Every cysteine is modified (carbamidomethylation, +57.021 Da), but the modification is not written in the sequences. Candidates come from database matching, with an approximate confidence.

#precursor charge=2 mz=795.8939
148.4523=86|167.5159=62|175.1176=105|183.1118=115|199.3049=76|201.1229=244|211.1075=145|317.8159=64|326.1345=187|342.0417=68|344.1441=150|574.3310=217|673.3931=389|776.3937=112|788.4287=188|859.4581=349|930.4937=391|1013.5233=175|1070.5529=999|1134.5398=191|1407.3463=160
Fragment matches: y1+ 175.1176, a2+ 201.1229, b2-H2O+ 211.1075, b3-H2O+ 326.1345, b3+ 344.1441, y5+ 574.3310, y6+ 673.3931, y7+ 788.4287, y8+ 859.4581, y9+ 930.4937, y11-CH4SO+ 1070.5529, y11+ 1134.5398
Putative peptide: EVDLGM[+15.9949]AADVGTLQR - 0.99
Molecular formula: C65H111N19O25S
Error: +0.8 ppm
Observed mass: 1589.773 Da

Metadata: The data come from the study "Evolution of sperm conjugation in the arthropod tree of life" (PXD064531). Sample conditions: organism: Lepyronia quadrangularis; material: spermatostyles (pooled from several males); extract: SDS-PAGE gel slice, in-gel tryptic digest; fraction: gel slice 4. For digestion, trypsin was used. Instrument: Orbitrap Fusion Lumos.